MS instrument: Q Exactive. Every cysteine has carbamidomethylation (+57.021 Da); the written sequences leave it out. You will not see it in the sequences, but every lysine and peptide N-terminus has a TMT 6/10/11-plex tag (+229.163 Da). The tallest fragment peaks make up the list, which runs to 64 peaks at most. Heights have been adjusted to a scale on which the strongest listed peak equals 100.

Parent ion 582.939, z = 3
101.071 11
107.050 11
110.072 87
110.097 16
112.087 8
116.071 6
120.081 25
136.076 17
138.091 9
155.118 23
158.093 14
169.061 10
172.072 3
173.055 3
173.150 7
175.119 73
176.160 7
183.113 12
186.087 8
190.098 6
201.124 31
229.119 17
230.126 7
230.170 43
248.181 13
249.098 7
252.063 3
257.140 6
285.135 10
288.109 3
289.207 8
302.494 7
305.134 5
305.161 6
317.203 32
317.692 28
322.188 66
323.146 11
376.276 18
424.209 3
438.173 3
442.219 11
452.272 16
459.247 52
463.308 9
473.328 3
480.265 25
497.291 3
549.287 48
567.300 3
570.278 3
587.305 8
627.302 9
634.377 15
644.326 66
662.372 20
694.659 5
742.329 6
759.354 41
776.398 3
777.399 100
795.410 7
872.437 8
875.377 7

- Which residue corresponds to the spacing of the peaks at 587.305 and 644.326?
  Gap: 57.021 | Match: glycine (G) | Residue mass: 57.021

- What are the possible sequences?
  1. SYS[+79.9663]LDLDGQHFR - 99%

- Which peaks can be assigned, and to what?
  175.12 y1
322.19 y2
459.25 y3
230.13 y3++
587.31 y4
644.33 y5
759.35 y6
872.44 y7
317.20 b1
480.27 b2
875.38 b5
158.09 y1-NH3
305.16 y2-NH3
442.22 y3-NH3
570.28 y4-NH3
627.30 y5-NH3
549.29 b3-H3PO4
662.37 b4-H3PO4
777.40 b5-H3PO4
289.21 a1
452.27 a2
173.06 internal DG
186.09 internal GQ
201.12 internal LD-CO
229.12 internal LD
257.14 internal HF-CO
285.14 internal HF
323.15 internal GQH
438.17 internal DGQH
101.07 imm. Q
110.07 imm. H
112.09 imm. R-NH3
120.08 imm. F
136.08 imm. Y
230.17 cleaved tag

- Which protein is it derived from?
  Synaptotagmin-like protein 5 (SYTL5, Q8TDW5), residues 209 to 220.

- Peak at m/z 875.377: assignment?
  That's b5 at m/z 875.377, in other words the first 5 residues (SYSLD), charge 1+.

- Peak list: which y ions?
  y1, y2, y3, y4, y5, y6 and y7.